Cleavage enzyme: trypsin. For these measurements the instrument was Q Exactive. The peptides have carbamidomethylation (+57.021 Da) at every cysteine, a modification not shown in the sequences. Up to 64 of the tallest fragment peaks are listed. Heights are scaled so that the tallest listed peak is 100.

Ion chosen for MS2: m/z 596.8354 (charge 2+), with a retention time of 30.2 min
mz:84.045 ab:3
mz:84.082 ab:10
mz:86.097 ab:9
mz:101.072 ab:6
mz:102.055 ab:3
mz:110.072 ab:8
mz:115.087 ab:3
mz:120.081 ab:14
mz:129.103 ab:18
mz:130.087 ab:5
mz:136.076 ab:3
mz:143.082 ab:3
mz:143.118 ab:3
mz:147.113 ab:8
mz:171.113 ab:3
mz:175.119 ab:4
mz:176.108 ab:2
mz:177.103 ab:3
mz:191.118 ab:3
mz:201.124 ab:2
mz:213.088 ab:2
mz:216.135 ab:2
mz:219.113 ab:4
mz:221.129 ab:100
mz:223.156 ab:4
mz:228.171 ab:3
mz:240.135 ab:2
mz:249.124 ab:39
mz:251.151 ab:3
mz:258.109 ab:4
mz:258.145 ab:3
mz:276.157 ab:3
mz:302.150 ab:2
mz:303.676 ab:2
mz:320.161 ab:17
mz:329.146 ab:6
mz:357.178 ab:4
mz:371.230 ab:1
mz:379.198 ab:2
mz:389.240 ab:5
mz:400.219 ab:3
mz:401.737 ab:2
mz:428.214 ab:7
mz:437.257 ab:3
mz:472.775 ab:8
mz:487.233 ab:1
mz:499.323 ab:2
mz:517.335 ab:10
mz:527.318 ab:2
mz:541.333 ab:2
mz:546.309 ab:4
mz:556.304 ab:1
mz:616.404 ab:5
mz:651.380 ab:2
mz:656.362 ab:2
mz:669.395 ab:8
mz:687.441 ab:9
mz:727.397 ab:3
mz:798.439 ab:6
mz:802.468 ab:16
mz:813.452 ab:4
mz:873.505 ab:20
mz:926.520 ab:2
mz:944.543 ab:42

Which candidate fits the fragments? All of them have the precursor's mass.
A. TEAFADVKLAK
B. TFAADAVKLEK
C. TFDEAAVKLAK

TFAADAVKLEK (B).

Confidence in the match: 0.99
Peak labels:
  84.05 E-H2O immonium
  84.08 K-NH3 immonium
  86.10 L/I immonium
  102.06 E immonium
  115.09 int AA-CO
  120.08 F immonium
  129.10 y1-H2O
  130.09 y1-NH3
  143.08 int AA
  143.12 int AV-CO
  147.11 y1
  171.11 int AV
  191.12 int FA-CO
  219.11 int FA
  221.13 a2
  228.17 int VK
  249.12 b2
  258.11 int AAD
  258.15 y2-H2O
  276.16 y2
  302.15 b3-H2O
  320.16 b3
  329.15 int AADA
  357.18 int ADAV
  371.23 y3-H2O
  389.24 y3
  401.74 y7++
  437.26 y8++
  472.78 y9++
  499.32 y4-H2O
  517.34 y4
  546.31 y10++
  616.40 y5
  687.44 y6
  802.47 y7
  873.51 y8
  944.54 y9